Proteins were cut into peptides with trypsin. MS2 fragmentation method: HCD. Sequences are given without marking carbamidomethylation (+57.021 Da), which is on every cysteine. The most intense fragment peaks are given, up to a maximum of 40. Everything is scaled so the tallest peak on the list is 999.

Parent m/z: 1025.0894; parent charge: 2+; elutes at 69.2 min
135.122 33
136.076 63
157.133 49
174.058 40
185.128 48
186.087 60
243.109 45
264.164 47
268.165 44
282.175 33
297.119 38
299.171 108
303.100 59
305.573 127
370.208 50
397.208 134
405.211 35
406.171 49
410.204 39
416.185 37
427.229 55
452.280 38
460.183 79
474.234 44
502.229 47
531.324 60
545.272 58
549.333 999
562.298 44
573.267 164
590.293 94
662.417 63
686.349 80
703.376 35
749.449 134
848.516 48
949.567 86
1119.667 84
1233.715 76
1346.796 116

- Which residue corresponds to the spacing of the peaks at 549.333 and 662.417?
  The gap comes to 113.084. The residue that fits is leucine or isoleucine (L/I), residue mass 113.084.

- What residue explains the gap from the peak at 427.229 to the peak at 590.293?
  Difference 163.064, in line with tyrosine (Y) (residue mass 163.063).

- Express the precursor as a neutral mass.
  Taking the proton mass 1.00728 off the m/z and then multiplying by 2 gives 2048.164 Da.

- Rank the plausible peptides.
  ALNAGYILNGLTVSIPGLEK[Label:13C(6)]
How sure: secure, 99%

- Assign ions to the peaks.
  135.122	y1-H2O
136.076	immonium Y
157.133	a2
185.128	b2
186.087	int NA
243.109	int NAG
264.164	y2-H2O
268.165	int IPG
282.175	y2
299.171	b3
370.208	b4
397.208	int PGLE
405.211	int AGYI
406.171	int NAGY
410.204	b5-NH3
427.229	b5
452.280	y4
531.324	y5-H2O
549.333	y5
562.298	a6
573.267	b6-NH3
590.293	b6
662.417	y6
686.349	b7-NH3
703.376	b7
749.449	y7
848.516	y8
949.567	y9
1119.667	y11
1233.715	y12
1346.796	y13

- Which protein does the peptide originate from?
  Coatomer subunit gamma-1 (Copg1, Q9QZE5), residues 541 to 560.

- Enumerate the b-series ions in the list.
  b2, b3, b4, b5, b6 and b7.

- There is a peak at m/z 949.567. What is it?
  m/z 949.567, ion y9, the last 9 residues (TVSIPGLEK), charge 1+.